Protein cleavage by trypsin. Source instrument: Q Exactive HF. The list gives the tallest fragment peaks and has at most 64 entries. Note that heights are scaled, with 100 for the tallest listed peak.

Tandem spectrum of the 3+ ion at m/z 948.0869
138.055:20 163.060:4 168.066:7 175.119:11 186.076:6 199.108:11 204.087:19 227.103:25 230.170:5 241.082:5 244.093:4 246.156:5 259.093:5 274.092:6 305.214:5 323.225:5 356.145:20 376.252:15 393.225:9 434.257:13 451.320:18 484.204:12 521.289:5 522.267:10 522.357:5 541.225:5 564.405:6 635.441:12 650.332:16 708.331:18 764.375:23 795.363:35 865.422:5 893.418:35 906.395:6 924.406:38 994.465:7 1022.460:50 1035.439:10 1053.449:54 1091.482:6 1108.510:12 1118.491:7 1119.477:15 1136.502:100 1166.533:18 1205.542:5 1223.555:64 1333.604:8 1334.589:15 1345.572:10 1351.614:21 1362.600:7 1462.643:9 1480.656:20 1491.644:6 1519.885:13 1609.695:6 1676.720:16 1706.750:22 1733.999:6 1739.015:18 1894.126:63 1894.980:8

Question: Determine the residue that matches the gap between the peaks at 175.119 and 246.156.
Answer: That is a gap of 71.037, so it matches alanine (A) (residue mass 71.037).

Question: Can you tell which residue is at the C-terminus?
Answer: Arginine, R.

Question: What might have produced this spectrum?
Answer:
* [TMTpro]-ESENEENPEEQGLEESGEEFAR (0.99)

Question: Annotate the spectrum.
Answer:
175.119,y(1)
246.156,y(2)
393.225,y(3)
522.267,y(4)
708.331,y(6)
795.363,y(7)
924.406,y(8)
1053.449,y(9)
1166.533,y(10)
1223.555,y(11)
1351.614,y(12)
1480.656,y(13)
1609.695,y(14)
1706.750,y(15)
434.257,b(1)
521.289,b(2)
650.332,b(3)
764.375,b(4)
893.418,b(5)
1022.460,b(6)
1136.502,b(7)
1362.600,b(9)
1491.644,b(10)
1676.720,b(12)
906.395,y(8)-H2O
1035.439,y(9)-H2O
1205.542,y(11)-H2O
1333.604,y(12)-H2O
1334.589,y(12)-NH3
1462.643,y(13)-H2O
1118.491,b(7)-H2O
1119.477,b(7)-NH3
1345.572,b(9)-NH3
865.422,a(5)
994.465,a(6)
1108.510,a(7)
199.108,int PE-CO
227.103,int PE
241.082,int EE-H2O
244.093,int EN
259.093,int EE
356.145,int PEE
484.204,int PEEQ
541.225,int PEEQG
305.214,intact tag

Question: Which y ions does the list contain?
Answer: y1, y2, y3, y4, y6, y7, y8, y9, y10, y11, y12, y13, y14 and y15.

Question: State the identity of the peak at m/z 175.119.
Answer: m/z 175.119 = y(1); the last residue (R), charge 1+.